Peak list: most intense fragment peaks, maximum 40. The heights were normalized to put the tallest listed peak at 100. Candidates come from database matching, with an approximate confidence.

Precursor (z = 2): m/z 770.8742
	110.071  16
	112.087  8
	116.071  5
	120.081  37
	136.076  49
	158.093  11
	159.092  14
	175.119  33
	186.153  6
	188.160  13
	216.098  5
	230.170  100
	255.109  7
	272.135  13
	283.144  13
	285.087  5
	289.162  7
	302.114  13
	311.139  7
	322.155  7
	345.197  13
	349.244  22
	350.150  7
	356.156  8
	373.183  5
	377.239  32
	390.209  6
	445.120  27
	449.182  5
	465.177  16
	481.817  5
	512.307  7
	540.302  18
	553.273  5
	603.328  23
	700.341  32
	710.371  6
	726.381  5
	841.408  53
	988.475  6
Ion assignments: y1+ +R = 175.119, y2+ +N = 289.162, y3+ +T = 390.209, y4+ +Y = 553.273, y5+ +F = 700.341, b1+ +[TMT6plex]-F = 377.239, b2+ +Y = 540.302, b3+ +W = 726.381, b4+ +D = 841.408, b5+ +F = 988.475, y1-NH3+ = 158.093, y2-NH3+ = 272.135, y3-NH3+ = 373.183, a1+ = 349.244, a2+ = 512.307, internal TN = 216.098, internal FY-CO = 283.144, internal WD = 302.114, internal FY = 311.139, internal YW-CO = 322.155, internal YW = 350.150, internal WDF = 449.182, internal YWD = 465.177, Imm-R-NH3 = 112.087, Imm-F = 120.081, Imm-Y = 136.076, Imm-W = 159.092, tag ion = 230.170
Leading candidate: [TMT6plex]-FYWDFYTNR, probability 0.99
Modifications: a TMT 6/10/11-plex tag on the N-terminus
Chemical formula: C73[13C]4H98N15[15N]O18
Calculated monoisotopic mass: 1539.7350 Da
Precursor error: -0.7 ppm
Matched intensity: 80%
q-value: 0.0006
Protein: Prolactin-inducible protein (PIP, P12273)
Protein positions: 98-106
Precursor neutral mass: 1539.734 Da

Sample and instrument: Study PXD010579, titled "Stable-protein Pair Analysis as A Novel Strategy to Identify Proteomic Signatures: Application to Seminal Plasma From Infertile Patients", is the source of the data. Organism of origin: Homo sapiens. The study sought seminal plasma proteome signatures of infertile men grouped by semen parameters (normozoospermic, asthenozoospermic, oligozoospermic, azoospermic; 4 each). It used TMT 10-plex quantification in two multiplex pools, each with 8 patient samples plus a pooled internal control, and analysed stable-protein pairs. The single deposited run is one multiplexed pool mixing several patient groups. Conditions of this sample: material: seminal plasma. Digestion: trypsin. The fragmentation method was HCD, and the measurements were made on LTQ Orbitrap Velos.